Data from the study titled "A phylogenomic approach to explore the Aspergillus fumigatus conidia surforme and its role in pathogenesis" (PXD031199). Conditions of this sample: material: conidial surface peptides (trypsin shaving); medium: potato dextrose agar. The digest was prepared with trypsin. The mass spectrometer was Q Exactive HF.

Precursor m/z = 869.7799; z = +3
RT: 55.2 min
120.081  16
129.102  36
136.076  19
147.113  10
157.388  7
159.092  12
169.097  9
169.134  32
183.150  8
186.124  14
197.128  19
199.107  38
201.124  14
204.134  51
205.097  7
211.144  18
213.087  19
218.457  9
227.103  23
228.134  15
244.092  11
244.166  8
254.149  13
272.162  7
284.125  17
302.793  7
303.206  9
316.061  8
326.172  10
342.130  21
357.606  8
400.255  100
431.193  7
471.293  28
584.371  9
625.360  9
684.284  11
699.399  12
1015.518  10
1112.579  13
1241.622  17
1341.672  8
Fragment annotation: immonium F 120.081, y1-18 129.102, y1 147.113, int(AP) 169.097, a2 169.134, y2-18 186.124, b2 197.128, int(PE-28) 199.107, y2 204.134, int(GF) 205.097, int(PD) 213.087, int(PE) 227.103, int(VQ) 228.134, int(QD) 244.092, int(PVG) 254.149, int(PEG) 284.125, y3 303.206, b3 326.172, int(EPD) 342.130, y4 400.255, int(PEGF) 431.193, y5 471.293, y6 584.371, int(PDEVQD) 684.284, y7 699.399, b10 1112.579
Candidate: VPEGFTLRPDVEPDEVQDIAPVGK
P(correct): 90%
Modifications: none; Precursor error: -1.9 ppm; Matched intensity: 77%; Bonds covered: 10 of 23; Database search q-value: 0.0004